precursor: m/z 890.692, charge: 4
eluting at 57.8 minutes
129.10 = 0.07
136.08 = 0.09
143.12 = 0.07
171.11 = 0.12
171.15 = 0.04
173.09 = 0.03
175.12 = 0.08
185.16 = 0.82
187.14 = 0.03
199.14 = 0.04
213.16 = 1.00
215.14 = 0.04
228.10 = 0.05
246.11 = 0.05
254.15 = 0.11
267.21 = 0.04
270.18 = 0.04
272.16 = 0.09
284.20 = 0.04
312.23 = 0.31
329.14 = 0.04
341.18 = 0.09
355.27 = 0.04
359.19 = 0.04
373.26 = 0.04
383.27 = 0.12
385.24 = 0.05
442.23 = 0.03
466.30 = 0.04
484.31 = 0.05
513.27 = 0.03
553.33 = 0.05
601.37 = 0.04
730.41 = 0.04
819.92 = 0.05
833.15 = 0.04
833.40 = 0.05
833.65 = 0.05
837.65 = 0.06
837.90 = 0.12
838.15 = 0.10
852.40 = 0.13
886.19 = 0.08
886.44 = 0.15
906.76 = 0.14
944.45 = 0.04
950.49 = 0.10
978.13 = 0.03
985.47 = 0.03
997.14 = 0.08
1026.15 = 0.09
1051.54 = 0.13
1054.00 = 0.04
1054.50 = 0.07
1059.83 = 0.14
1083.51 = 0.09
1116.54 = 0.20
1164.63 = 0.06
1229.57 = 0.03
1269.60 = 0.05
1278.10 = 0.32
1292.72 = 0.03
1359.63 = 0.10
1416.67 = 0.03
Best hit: IVVATSGTLYPTSYHDTDSGSDKLTGYEVEVVR
Assignment confidence: high, 99%
Modifications: none
Elemental formula: C156H243N39O56
Share of listed intensity explained: 91%
Bond coverage: 21 of 32
Species: Bacillus subtilis
Neutral mass: 3558.739 Da
Order taken from the database: I1-V2, T12-Y14, D16-D18, S19-D22, G26-Y27, V29-E30
Interpreted peaks: 213.16: b2 | 185.16: a2 | 1278.10: y23²⁺ | 312.23: b3 | 1116.54: y31³⁺ | 886.44: prec-NH3⁴⁺ | 1059.83: y29³⁺ | 906.76: y24³⁺ | 1051.54: y9 | 852.40: y23³⁺ | 171.11: int. VA | 383.27: b4 | 837.90: y31⁴⁺ 13C | 254.15: int. VAT-H2O | 1359.63: y24²⁺ | 950.49: y8 | 838.15: y31⁴⁺ 13C2 | 1026.15: y28³⁺ | 272.16: int. VAT | 1083.51: y30³⁺ | 136.08: imm. Y | 886.19: prec-H2O⁴⁺ | 175.12: y1 | 997.14: y27³⁺ | 143.12: int. VA-CO | 1054.50: y19²⁺ 13C | 1164.63: y10 | 837.65: y31⁴⁺ | 1269.60: y23-NH3²⁺ | 484.31: b5 | 246.11: int. TSG | 553.33: b6-H2O | 228.10: int. TSG-H2O | 819.92: y15²⁺ | 601.37: y5 | 944.45: y25³⁺ | 730.41: y6 | 199.14: int. VV | 171.15: int. VV-CO | 355.27: a4 | 373.26: y3 | 270.18: int. VVA | 215.14: int. TL | 466.30: b5-H2O | 359.19: int. VATS | 1054.00: y19²⁺ | 173.09: int. AT | 985.47: y18²⁺ | 978.13: y26³⁺ | 187.14: int. TL-CO | 1229.57: y22²⁺ | 1292.72: y11

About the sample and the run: Sample organism: Bacillus subtilis subsp. subtilis str. 168. In-cell DSSO crosslinking, lysis, insoluble debris fraction, tryptic digestion, SCX enrichment/fractionation then peptide SEC; LC-MS/MS on Q Exactive HF with Ultimate 3000 UHPLC. Conditions of this sample: strain: 168; material: cell debris (insoluble fraction); treatment: in-cell crosslinking with DSSO; fraction: SCX 7, SEC 7. The enzyme used for digestion was trypsin. The mass spectrometer was Q Exactive HF.